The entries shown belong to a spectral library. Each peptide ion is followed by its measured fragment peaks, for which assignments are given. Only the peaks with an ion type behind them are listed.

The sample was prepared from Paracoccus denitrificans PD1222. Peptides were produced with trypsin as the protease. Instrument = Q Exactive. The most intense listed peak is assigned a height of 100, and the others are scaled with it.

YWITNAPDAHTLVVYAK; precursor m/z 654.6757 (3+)
136.076 | 100% immonium Y; 147.113 | 27% y1+; 159.092 | 32% immonium W; 185.165 | 29% internal LV-CO
186.087 | 11% internal NA; 187.144 | 8% internal IT-CO; 197.129 | 6% internal IT-H2O; 200.141 | 9% y2-H2O+
213.160 | 24% internal LV; 215.140 | 15% internal IT; 216.098 | 34% internal TN; 218.150 | 32% y2+
284.124 | 8% internal APD; 287.136 | 14% internal TNA; 311.172 | 16% internal ITN-H2O; 322.155 | 99% a2+
329.184 | 14% internal ITN; 350.150 | 94% b2+; 381.214 | 27% y3+; 400.223 | 12% internal ITNA
480.284 | 14% y4+; 501.294 | 8% y9++; 579.352 | 8% y5+; 598.325 | 7% y11-H2O++
607.334 | 40% y11++; 642.852 | 19% y12++; 692.436 | 9% y6+; 699.877 | 7% y13++
700.374 | 10% y13++ M+1; 750.403 | 21% y14++; 793.489 | 12% y7+; 806.933 | 12% y15++
930.549 | 11% y8+; 1213.661 | 45% y11+
Match confidence: 0.99

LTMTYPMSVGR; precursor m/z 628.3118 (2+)
104.053 | 35% immonium M; 129.103 | 3% internal VG-CO; 136.076 | 17% immonium Y; 157.097 | 3% internal VG
158.092 | 1% y1-NH3+; 175.119 | 8% y1+; 187.144 | 26% a2+; 197.129 | 14% b2-H2O+
205.101 | 11% internal TM-CO; 215.085 | 8% internal TM-H2O; 215.139 | 25% b2+; 232.140 | 4% y2+
233.096 | 14% internal TM; 237.123 | 4% internal TY-CO; 247.107 | 2% internal TY-H2O; 265.118 | 3% internal TY
316.133 | 11% internal PMS; 323.671 | 9% y6++; 328.169 | 8% b3-H2O+; 331.209 | 2% y3+
334.144 | 4% internal TMT; 401.218 | 2% y4-NH3+; 405.203 | 3% y7++; 418.243 | 3% y4+
429.218 | 9% b4-H2O+; 447.227 | 4% b4+; 479.196 | 3% internal YPMS; 549.281 | 4% y5+
592.280 | 2% b5-H2O+; 646.335 | 100% y6+; 792.371 | 2% y7-NH3+; 809.397 | 29% y7+
910.445 | 33% y8+; 1023.477 | 2% y9-H2O+; 1041.487 | 24% y9+; 1142.536 | 5% y10+
Match confidence: 0.99

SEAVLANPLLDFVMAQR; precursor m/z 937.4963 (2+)
143.118 | 5% internal AV-CO; 157.134 | 2% internal LA-CO; 171.113 | 3% internal AV; 175.119 | 10% y1+
185.129 | 5% internal LA; 189.087 | 3% a2+; 201.087 | 4% internal EA; 213.160 | 4% internal VL
217.082 | 27% b2+; 270.107 | 6% b3-H2O+; 282.146 | 2% internal EAV-H2O; 284.195 | 8% internal AVL
288.119 | 74% b3+; 299.172 | 4% internal LAN; 300.155 | 4% internal EAV; 303.178 | 5% y2+
325.187 | 2% internal NPL; 355.236 | 2% internal AVLA; 359.194 | 16% a4+; 369.176 | 7% b4-H2O+
374.216 | 8% y3+; 387.188 | 32% b4+; 439.252 | 2% internal PLLD; 472.278 | 4% a5+
482.261 | 7% b5-H2O+; 500.273 | 7% b5+; 505.256 | 12% y4+; 553.297 | 6% b6-H2O+
571.312 | 6% b6+; 595.327 | 4% y10++; 604.327 | 6% y5+; 668.325 | 7% b7-NH3+
751.391 | 24% y6+; 866.418 | 17% y7+; 979.501 | 15% y8+; 1092.584 | 6% y9+
1189.640 | 100% y10+; 1286.658 | 2% y11-NH3+; 1303.683 | 40% y11+; 1374.723 | 37% y12+
1487.802 | 21% y13+; 1586.865 | 1% y14+
Match confidence: 0.99

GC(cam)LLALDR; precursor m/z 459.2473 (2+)
86.097 | 100% immonium L/I; 133.043 | 5% immonium C(cam); 175.119 | 33% y1+; 190.065 | 12% a2+
218.060 | 64% b2+; 273.119 | 6% y2-NH3+; 290.146 | 4% y2+; 298.212 | 3% internal LLA
331.143 | 14% b3+; 403.230 | 10% y3+; 474.267 | 44% y4+; 587.352 | 47% y5+
700.436 | 39% y6+
Match confidence: 0.99

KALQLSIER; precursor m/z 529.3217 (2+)
84.045 | 7% immonium E-H2O; 84.082 | 100% immonium K-NH3; 86.097 | 42% immonium L/I; 101.071 | 15% immonium Q
101.108 | 16% a1+; 102.056 | 5% immonium E; 175.119 | 27% y1+; 182.130 | 4% b2-H2O+
183.113 | 15% b2-NH3+; 200.140 | 12% b2+; 295.213 | 6% b3-H2O+; 296.199 | 4% b3-NH3+
313.226 | 6% b3+; 424.253 | 5% b4-NH3+; 504.278 | 18% y4+; 520.814 | 8% precursor-NH3++
617.363 | 23% y5+; 728.402 | 4% y6-NH3+; 745.420 | 24% y6+; 858.505 | 36% y7+
929.543 | 38% y8+
Match confidence: 0.99